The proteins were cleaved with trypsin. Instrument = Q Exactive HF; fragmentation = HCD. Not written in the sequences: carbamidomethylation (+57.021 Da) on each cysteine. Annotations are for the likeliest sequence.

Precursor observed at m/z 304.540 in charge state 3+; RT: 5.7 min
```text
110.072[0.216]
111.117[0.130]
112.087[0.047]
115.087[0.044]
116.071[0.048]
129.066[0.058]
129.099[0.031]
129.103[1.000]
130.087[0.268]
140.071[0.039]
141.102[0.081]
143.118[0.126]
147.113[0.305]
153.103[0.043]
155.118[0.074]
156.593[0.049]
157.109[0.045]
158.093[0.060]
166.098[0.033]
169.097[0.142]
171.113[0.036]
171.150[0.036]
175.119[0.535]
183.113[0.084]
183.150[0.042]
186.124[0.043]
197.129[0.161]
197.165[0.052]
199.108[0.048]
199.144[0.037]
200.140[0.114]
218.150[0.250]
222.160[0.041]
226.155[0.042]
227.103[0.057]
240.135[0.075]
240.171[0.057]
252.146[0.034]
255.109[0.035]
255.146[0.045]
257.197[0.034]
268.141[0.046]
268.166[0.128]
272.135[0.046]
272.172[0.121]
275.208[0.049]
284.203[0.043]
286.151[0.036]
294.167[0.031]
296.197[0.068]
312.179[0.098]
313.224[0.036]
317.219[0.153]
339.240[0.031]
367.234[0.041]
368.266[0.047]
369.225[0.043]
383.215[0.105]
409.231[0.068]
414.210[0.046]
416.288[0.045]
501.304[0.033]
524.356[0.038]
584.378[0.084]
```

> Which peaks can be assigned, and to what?
147.113 y1; 218.150 y2; 317.219 y3; 416.288 y4; 584.378 y6; 200.140 b2; 129.103 y1-H2O; 130.087 y1-NH3; 183.113 b2-NH3; 268.166 internal PAV; 367.234 internal PAVV

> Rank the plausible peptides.
AKKPAVVAK, probability 0.99

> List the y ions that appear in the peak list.
y1, y2, y3, y4 and y6.